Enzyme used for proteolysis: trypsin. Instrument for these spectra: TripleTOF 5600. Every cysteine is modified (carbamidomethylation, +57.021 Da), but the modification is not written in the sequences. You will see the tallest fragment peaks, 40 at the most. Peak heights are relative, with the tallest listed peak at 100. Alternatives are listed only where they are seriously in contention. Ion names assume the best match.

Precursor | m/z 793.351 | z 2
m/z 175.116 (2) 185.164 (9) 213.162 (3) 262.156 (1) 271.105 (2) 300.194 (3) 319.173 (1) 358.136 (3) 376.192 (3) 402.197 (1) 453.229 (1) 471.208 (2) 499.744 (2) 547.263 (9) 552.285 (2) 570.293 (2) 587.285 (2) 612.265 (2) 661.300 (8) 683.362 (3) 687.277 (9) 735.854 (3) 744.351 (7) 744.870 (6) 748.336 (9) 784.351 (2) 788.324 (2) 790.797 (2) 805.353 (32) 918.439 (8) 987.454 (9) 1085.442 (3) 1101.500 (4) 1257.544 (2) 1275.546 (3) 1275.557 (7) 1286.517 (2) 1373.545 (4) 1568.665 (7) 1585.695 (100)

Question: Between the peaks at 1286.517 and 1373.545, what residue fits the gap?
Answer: The spacing comes out at 87.028. That corresponds to serine (S), residue mass 87.032.

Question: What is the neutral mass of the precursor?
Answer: It is 1584.687 Da, since (m/z − 1.00728) × 2 gives that value.

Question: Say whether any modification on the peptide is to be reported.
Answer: Yes, the peptide has phosphorylation on S6.

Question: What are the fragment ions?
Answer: y1 +R (175.12), y2 +S (262.16), y3 +G (319.17), y4 +G (376.19), y6 +GN (547.26), y7 +N (661.30), y8 +S (748.34), y9 +G (805.35), y10 +L (918.44), y11 +S(+79.97) (1085.44), y13 +SN (1286.52), y14 +S (1373.55), y14^2 (687.28), b2 +LV (213.16), b3 +S (300.19), y9-17 (788.32), y11-98 (987.45), y12-98 (1101.50), y14-98 (1275.56), b6-98 (570.29), b7-98 (683.36), a2 (185.16), p-98^2 (744.35), p-18^2 (784.35), p (1585.70)

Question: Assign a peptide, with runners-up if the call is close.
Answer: LVSSNS(+79.97)LGSNGNGGSR
P(correct): 99%

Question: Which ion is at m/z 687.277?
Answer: The m/z 687.277 peak is y14^2, meaning the last 14 residues (SSNSLGSNGNGGSR), charge 2+.

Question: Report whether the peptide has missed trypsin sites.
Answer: None present.

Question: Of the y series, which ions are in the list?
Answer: y1, y2, y3, y4, y6, y7, y8, y9, y10, y11, y13 and y14.

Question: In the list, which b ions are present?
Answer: b2 and b3.